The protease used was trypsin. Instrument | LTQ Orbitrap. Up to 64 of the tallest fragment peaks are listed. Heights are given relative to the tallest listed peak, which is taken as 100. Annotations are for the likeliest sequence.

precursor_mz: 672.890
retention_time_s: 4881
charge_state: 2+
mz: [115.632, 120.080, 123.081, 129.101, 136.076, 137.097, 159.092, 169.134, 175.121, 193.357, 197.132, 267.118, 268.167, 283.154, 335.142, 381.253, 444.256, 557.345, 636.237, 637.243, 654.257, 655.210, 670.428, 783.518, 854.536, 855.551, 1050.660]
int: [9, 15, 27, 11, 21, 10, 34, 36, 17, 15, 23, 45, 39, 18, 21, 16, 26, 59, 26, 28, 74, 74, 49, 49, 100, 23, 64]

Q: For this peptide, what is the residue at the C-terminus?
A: R = arginine.

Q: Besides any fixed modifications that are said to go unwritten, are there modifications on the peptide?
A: None.

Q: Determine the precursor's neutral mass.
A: That works out to 1343.765 Da: (m/z − 1.00728) × 2.

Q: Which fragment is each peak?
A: imm Y (136.076), y1 (175.121), a2 (267.118), int(PVA) (268.167), int(PVAL) (381.253), y4 (444.256), y5 (557.345), y6 (670.428), y7 (783.518), y8 (854.536), y10 (1050.660)

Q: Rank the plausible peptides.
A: MYPVALILAPTR - 99%

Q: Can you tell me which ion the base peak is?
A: The signal at m/z 854.536 is annotated y8: the last 8 residues (ALILAPTR), charge 1+.

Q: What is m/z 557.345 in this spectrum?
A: The signal at m/z 557.345 corresponds to y5, namely the last 5 residues (LAPTR), charge 1+.

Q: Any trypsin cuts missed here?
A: No missed cleavages.